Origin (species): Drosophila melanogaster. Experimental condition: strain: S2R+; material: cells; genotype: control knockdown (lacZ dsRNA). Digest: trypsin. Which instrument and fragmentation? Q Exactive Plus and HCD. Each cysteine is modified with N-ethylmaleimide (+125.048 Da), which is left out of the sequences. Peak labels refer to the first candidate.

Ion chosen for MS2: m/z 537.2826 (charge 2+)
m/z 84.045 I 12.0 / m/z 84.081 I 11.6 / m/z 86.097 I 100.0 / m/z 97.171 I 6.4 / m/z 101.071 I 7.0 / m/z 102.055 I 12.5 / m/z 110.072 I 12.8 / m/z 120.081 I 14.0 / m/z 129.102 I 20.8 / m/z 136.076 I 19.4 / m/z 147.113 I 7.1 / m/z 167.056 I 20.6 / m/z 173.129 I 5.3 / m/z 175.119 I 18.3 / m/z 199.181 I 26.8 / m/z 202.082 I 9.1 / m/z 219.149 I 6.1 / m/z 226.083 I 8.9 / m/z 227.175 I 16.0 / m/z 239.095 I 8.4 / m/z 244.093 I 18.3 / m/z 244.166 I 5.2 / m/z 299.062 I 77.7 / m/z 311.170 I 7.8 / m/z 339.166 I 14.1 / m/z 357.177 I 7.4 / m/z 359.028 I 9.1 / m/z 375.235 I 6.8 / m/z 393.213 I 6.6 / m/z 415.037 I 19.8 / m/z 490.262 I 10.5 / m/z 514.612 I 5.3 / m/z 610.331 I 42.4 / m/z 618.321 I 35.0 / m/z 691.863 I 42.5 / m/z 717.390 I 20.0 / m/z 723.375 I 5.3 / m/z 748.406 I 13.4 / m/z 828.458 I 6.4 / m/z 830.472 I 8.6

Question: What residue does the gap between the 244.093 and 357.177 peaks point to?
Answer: The spacing of 113.084 matches leucine or isoleucine (L/I), whose residue mass is 113.084.

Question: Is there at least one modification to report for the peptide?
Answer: No, none.

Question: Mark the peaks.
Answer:
y1	175.12
y3	375.24
y4	490.26
y5	618.32
y6	717.39
y7	830.47
b2	244.09
b3	357.18
b2-H2O	226.08
b3-H2O	339.17
a1	102.06
E-H2O immonium	84.05
L/I immonium	86.10
Q immonium	101.07

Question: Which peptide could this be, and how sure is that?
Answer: ENLVQDSLR - very strong

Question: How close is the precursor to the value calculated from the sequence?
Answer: Calculation gives m/z 537.2829, hence an error of -0.6 ppm.

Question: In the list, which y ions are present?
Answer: y1, y3, y4, y5, y6 and y7.

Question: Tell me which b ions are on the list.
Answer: b2 and b3.

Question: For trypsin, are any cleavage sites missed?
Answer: No missed sites.